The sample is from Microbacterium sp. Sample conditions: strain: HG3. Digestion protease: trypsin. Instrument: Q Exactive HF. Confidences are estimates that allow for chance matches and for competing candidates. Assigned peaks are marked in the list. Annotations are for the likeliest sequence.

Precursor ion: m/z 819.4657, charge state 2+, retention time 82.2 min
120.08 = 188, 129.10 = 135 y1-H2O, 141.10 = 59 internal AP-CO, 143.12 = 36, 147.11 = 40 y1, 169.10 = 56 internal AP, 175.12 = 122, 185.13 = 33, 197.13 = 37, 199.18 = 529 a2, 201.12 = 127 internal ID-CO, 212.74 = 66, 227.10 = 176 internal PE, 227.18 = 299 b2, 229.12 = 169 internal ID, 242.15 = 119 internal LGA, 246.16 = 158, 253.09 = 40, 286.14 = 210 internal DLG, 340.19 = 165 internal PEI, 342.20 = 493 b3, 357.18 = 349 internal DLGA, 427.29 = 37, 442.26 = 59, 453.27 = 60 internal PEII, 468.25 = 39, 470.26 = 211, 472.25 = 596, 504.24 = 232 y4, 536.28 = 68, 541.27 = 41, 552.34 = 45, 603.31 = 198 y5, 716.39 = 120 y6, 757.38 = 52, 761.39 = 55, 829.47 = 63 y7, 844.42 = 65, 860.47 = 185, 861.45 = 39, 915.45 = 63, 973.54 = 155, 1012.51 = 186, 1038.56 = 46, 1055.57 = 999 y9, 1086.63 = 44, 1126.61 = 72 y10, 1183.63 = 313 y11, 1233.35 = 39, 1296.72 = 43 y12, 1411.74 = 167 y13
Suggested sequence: LIDLGAPEIIVNNEK - highly likely
PTMs: none
Theoretical neutral mass: 1636.9036 Da
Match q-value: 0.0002
Order not fixed by the main ion series: P7-E8, N12-E14
Apparently also in the isolation window: ALVHDPQVLLLDEPASGLDPEAR (3+, m/z 819.10): y1 at 175.12, b2 at 185.13, y2 at 246.16, y4 at 472.25, b5 at 536.28, y7 at 757.38, b7 at 761.39, y8 at 844.42, b8 at 860.47, y9 at 915.45, b9 at 973.54, y10 at 1012.51, b10 at 1086.63